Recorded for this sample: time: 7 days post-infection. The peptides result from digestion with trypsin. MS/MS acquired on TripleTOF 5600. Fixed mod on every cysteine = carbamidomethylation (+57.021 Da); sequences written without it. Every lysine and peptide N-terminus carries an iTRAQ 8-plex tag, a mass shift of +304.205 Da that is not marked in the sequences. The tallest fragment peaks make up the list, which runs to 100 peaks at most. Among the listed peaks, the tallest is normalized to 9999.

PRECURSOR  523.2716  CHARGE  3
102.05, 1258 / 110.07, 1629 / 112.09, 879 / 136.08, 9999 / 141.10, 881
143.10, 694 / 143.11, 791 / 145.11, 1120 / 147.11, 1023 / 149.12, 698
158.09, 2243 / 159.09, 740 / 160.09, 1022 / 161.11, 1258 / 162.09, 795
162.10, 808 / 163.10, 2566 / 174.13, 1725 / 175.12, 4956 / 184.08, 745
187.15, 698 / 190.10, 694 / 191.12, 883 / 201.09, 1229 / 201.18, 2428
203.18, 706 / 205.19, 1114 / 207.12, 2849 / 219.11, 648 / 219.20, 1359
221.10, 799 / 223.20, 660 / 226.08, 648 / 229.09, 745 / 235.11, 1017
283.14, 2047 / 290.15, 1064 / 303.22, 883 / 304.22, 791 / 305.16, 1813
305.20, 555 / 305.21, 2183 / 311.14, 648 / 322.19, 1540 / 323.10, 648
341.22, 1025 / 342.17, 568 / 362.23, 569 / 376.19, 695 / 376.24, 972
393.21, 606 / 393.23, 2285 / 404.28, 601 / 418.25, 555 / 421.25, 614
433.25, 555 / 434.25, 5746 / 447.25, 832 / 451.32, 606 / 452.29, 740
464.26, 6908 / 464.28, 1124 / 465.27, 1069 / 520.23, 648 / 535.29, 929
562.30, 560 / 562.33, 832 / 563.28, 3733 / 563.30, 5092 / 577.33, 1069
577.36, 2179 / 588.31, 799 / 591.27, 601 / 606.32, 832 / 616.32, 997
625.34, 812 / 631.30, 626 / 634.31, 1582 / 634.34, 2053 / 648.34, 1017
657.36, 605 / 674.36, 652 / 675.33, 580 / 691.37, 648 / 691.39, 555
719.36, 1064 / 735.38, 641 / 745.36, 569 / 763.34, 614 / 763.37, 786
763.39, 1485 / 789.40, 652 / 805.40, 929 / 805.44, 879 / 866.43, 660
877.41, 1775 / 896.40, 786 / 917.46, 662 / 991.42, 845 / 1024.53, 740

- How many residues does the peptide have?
  It contains 11 residues.

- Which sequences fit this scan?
  1. EEAENNLAAFR [99%]

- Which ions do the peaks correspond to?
  y4 at 464.26 | b1 at 434.25 | b2 at 563.30 | y1 at 175.12 | y3 at 393.23 | y1-NH3 at 158.09 | whole tag at 305.21 | y5 at 577.36 | b3 at 634.34 | y2-NH3 at 305.16 | b5 at 877.41 | y2 at 322.19 | imm E at 102.05 | b3-H2O at 616.32 | y7 at 805.44 | imm R-NH3 at 112.09 | b4 at 763.37 | y3-NH3 at 376.19 | y8-NH3 at 917.46 | y6-NH3 at 674.36 | b4-H2O at 745.36 | y6 at 691.39